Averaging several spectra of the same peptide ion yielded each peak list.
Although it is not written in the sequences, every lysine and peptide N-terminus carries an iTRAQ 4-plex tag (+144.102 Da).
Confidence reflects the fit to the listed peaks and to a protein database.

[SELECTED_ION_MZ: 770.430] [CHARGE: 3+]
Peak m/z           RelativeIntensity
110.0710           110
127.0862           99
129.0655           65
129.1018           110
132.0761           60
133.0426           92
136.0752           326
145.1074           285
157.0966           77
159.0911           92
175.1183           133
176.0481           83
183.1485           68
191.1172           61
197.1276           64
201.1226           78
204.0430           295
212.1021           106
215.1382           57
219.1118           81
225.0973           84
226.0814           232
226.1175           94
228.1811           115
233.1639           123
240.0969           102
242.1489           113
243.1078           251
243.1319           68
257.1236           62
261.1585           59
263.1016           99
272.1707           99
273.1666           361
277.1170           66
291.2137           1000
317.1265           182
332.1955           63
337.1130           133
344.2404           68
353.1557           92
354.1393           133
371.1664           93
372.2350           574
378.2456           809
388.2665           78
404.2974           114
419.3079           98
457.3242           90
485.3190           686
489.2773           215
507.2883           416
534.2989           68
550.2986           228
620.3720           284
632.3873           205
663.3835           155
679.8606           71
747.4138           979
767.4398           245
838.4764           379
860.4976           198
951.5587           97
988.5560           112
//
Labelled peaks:
y(1)	291.2137
b(5)	747.4138
y(2)	378.2456
b(3)	485.3190
b(2)	372.2350
y(3)	507.2883
y(6)	838.4764
b(1)	273.1666
cleaved tag	145.1074
y(4)	620.3720
int. QN	243.1078
y(5)	767.4398
y(3)-H2O	489.2773
b(4)	632.3873
b(6)	860.4976
int. IF-CO	233.1639
int. LQ	242.1489
b(7)	988.5560
int. FD	263.1016
y(7)	951.5587
int. QQN	371.1664
a(3)	457.3242
int. AF	219.1118
a(2)	344.2404
int. IE	243.1319
int. IAF	332.1955
int. QQ	257.1236
int. AF-CO	191.1172
int. IF	261.1585
int. IE-CO	215.1382
Best match: QVIFDLQQNQIAFIESK 0.99
Mods: only the fixed ones; Calculated mass: 2308.2671 Da; Intensity explained: 67%; Organism: Plasmodium falciparum; Residues whose order the peaks leave open: Q8-Q10

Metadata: Species sampled: Plasmodium falciparum. Acquired with HCD fragmentation.